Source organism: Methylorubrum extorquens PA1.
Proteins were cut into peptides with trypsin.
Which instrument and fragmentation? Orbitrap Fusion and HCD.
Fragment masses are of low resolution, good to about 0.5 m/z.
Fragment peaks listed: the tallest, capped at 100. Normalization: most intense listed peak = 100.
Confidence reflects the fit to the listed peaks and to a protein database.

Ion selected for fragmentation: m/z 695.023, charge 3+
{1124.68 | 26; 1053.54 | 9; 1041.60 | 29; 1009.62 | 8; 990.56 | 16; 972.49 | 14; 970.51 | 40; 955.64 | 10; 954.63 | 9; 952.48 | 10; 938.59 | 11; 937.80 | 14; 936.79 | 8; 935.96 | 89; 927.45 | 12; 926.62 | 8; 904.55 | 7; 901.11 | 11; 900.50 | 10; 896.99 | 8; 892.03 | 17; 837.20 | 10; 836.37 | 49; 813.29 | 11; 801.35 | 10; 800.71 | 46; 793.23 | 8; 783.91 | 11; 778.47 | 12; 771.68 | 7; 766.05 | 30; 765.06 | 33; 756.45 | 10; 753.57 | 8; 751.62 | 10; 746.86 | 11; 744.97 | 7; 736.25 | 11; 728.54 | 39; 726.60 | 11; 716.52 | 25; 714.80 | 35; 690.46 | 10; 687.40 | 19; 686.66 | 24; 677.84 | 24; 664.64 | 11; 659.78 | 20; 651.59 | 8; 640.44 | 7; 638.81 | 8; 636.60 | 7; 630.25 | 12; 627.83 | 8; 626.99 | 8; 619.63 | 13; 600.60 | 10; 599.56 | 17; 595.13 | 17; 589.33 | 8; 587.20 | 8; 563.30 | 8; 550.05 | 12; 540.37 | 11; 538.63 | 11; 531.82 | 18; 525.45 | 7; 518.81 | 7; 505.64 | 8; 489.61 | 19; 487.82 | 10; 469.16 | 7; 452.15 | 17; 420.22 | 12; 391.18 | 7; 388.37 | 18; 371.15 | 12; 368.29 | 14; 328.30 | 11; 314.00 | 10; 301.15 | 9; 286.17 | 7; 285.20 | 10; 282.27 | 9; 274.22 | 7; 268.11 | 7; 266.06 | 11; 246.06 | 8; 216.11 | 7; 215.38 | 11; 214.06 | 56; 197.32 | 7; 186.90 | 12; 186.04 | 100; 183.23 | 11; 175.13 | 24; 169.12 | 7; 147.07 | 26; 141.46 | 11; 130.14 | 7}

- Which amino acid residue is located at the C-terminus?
  Arginine, written R.

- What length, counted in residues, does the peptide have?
  21 residues.

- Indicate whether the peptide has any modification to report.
  No reportable modification.

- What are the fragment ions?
  186.04 a2
935.96 y19^2
214.06 b2
836.37 y17^2
800.71 y16^2
714.80 y14^2
765.06 y15^2
716.52 y7
175.13 y1
328.30 y3-NH3
285.20 b3
954.63 y9
1053.54 y10
246.06 y2
926.62 y19-H2O^2
268.11 b3-NH3

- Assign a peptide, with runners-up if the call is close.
  NVAQAATGTSEVTHNISGVAR (99%)

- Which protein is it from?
  Cache domain-containing protein (KEC54_04085, A0AAX3WK51), residues 498 to 518; the same sequence is also encoded elsewhere (other genes: 1).

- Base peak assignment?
  m/z 186.04 is a2: the first 2 residues (NV), charge 1+, minus CO.

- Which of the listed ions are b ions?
  b2 and b3.

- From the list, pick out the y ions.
  y1, y2, y7, y9, y10, y14, y15, y16, y17 and y19.